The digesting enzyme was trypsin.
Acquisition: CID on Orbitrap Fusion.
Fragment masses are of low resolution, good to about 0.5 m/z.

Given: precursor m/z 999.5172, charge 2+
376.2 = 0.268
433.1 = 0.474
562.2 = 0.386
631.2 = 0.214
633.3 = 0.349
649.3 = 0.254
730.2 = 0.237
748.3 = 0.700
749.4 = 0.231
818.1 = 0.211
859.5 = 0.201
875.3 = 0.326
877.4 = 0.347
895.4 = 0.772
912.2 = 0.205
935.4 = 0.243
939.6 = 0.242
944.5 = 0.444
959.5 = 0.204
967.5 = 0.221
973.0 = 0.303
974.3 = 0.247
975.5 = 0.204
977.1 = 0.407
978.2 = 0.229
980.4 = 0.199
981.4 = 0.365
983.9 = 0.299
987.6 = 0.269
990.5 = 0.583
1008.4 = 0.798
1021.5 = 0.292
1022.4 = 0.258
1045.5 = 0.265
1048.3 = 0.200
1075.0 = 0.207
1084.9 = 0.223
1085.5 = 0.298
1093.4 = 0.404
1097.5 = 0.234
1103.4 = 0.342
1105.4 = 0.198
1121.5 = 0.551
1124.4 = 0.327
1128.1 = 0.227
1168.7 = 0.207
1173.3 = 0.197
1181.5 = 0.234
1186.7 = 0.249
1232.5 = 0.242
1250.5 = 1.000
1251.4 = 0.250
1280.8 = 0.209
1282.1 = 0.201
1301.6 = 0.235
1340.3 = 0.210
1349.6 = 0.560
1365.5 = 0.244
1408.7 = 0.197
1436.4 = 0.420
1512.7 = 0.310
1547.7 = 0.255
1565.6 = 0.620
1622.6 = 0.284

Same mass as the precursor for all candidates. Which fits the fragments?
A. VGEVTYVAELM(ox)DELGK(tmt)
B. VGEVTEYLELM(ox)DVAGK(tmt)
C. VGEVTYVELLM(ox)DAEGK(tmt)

Chosen: C (VGEVTYVELLM(ox)DAEGK(tmt)). The b and y ions that match come to 9 for A, 7 for B and 19 for C.

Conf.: 0.99
Peak labels:
376.2: y1 +K(tmt)
433.1: y2 +G
562.2: y3 +E
633.3: y4 +A
895.4: y6 +M(ox)D
1008.4: y7 +L
1121.5: y8 +L
1349.6: y10 +VE
1512.7: y11 +Y
649.3: b6
877.4: b8 +VE
1103.4: b10 +LL
1365.5: b12 +M(ox)D
1565.6: b14 +AE
1622.6: b15 +G
631.2: b6-H2O
730.2: b7-H2O
1085.5: b10-H2O
1232.5: b11-H2O
748.3: y5 or b7
1250.5: y9 or b11